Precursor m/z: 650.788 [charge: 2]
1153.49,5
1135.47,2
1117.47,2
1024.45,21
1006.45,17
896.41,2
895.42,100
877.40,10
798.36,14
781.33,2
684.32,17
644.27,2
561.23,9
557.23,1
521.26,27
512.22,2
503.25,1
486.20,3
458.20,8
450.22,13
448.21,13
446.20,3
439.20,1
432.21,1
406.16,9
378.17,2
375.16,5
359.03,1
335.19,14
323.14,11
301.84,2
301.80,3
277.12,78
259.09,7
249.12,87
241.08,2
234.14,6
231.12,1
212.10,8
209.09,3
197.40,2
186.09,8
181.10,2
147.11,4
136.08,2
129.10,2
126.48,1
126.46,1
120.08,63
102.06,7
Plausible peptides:
1. FEEPNYADTSK | very strong, 99%
PTMs: none | Calculated mass: 1299.5619 Da | Bond coverage: 10 of 10 | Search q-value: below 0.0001 | Source protein: PEX19 protein (SMACR_05585, A0A8S8ZGQ8) | Residues: 279-289
Assignments: Imm-E 102.06 | Imm-F 120.08 | y1-H2O 129.10 | Imm-Y 136.08 | y1 147.11 | int PN 212.10 | y2 234.14 | int EE-H2O 241.08 | a2 249.12 | int EE 259.09 | b2 277.12 | y3 335.19 | int PNY 375.16 | a3 378.17 | b3 406.16 | y4-H2O 432.21 | y8-H2O 2+ 439.20 | int PNYA 446.20 | y8 2+ 448.21 | y4 450.22 | y5-H2O 503.25 | y5 521.26 | int PNYAD 561.23 | y6 684.32 | y7 798.36 | y8-H2O 877.40 | y8 895.42 | y9-H2O 1006.45 | y9 1024.45 | y10 1153.49

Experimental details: This sample is of Sordaria macrospora origin. Sample details: strain: R19027 (wild type); genotype: wild type; genome: PRJNA391581; material: mycelium; time: 7 days; medium: BMM liquid medium; method: trypsin digestion, pH 8. Proteins were digested with trypsin.